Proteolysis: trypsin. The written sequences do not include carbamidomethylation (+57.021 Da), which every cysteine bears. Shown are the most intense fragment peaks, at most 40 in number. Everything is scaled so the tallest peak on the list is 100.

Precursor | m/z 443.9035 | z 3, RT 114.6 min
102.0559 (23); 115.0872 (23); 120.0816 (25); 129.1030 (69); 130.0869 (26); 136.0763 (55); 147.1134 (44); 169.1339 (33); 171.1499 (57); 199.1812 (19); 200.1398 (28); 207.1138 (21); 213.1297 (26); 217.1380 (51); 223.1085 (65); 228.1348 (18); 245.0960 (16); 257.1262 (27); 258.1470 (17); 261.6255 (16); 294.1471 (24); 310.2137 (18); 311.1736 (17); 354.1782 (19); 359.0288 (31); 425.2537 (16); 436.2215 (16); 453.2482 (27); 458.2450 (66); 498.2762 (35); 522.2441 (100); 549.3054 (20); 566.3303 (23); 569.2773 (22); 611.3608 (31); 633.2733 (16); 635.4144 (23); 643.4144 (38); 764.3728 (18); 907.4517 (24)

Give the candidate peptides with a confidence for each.
AANPVLLEPMM[+15.9949]K
P(correct): 0.85
Other candidates: AANPVLLEPM[+15.9949]MK (prob. 0.15)
The fragments leave the site open.

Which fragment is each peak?
102.06  imm. E
115.09  a2+
129.10  y1-H2O+
130.09  y1-NH3+
147.11  y1+
257.13  b3+
261.63  y4++
294.15  y2+
310.21  PVL internal
311.17  NPV internal
354.18  b4+
425.25  a5+
436.22  b5-NH3+
453.25  b5+
458.25  y4-CH4SO+
522.24  y4+
549.31  b6-NH3+
566.33  b6+
633.27  y5-H2O+
764.37  y6+

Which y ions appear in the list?
y1, y2, y4 and y6.

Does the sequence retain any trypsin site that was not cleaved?
No missed cleavages.

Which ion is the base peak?
For m/z 522.2441, the assignment is y4+: the last 4 residues (PMMK), charge 1+.